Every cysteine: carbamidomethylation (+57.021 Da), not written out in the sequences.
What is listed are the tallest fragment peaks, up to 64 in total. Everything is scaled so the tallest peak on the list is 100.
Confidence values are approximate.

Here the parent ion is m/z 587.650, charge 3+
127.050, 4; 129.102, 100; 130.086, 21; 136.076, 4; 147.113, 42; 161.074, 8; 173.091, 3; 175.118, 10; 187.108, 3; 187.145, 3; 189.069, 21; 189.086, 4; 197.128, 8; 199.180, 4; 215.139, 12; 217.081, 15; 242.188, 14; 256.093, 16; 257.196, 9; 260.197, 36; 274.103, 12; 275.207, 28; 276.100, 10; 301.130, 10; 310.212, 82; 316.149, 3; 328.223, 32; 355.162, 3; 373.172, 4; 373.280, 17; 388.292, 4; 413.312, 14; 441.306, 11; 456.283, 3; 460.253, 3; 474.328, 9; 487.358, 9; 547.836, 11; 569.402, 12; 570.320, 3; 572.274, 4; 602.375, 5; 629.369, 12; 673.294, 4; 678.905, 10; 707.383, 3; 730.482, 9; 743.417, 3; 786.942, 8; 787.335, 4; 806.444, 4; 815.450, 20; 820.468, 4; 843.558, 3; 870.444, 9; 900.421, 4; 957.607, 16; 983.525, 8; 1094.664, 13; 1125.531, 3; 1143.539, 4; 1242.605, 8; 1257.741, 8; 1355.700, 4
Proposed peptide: MGSEVYHNLKDVIKK
Match probability: 99%
Close rivals: none found
Modifications: none | Molecular formula: C78H129N21O23S | Theoretical neutral mass: 1759.9291 Da | Matched intensity: 52% | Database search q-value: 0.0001 | Protein: Enolase (DPMN_159151, A0A9D4IQG2) | Position in protein: 184-198 | Residues the ladder does not order: K10-D11
Fragment ions: 147.113 is y1, 275.207 is y2, 388.292 is y3, 487.358 is y4, 730.482 is y6, 843.558 is y7, 957.607 is y8, 1094.664 is y9, 547.836 is y9^2, 1257.741 is y10, 629.369 is y10^2, 678.905 is y11^2, 743.417 is y12^2, 786.942 is y13^2, 815.450 is y14^2, 189.069 is b2, 276.100 is b3, 129.102 is y1-H2O, 130.086 is y1-NH3, 257.196 is y2-H2O, 806.444 is y14-H2O^2, 161.074 is a2, 256.093 is int GSE-H2O, 274.103 is int GSE, 316.149 is int SEV, 373.172 is int GSEV, 456.283 is int LKDV, 136.076 is immonium Y

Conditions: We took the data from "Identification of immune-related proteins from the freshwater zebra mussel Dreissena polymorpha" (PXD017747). Species of origin: Dreissena polymorpha. The enzyme used for digestion was trypsin. These spectra were measured on Q Exactive HF.